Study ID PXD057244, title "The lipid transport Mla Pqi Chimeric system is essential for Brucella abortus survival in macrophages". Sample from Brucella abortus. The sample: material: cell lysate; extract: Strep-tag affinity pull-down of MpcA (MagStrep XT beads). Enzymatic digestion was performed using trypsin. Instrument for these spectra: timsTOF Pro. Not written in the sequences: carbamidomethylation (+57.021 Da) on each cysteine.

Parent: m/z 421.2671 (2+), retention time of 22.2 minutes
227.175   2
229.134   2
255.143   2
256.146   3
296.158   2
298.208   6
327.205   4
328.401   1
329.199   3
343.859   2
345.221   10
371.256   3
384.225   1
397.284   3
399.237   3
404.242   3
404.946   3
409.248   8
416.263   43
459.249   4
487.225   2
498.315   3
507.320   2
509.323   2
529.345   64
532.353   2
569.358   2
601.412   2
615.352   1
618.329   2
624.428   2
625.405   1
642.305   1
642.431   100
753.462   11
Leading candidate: AQIIAVAR
Certainty: secure, 99%
Lower-ranked matches: none in contention
Elemental formula: C37H68N12O10; Calculated mass: 840.5181 Da; Error: +1.8 ppm; Share of listed intensity explained: 82%
Peak labels: int(II) = 227.175; y2-NH3 = 229.134; b3-NH3 = 296.158; y3 = 345.221; int(IIAV) = 397.284; y4-NH3 = 399.237; b4-NH3 = 409.248; y4 = 416.263; y5 = 529.345; y6-NH3 = 625.405; y6 = 642.431; y7-NH3 = 753.462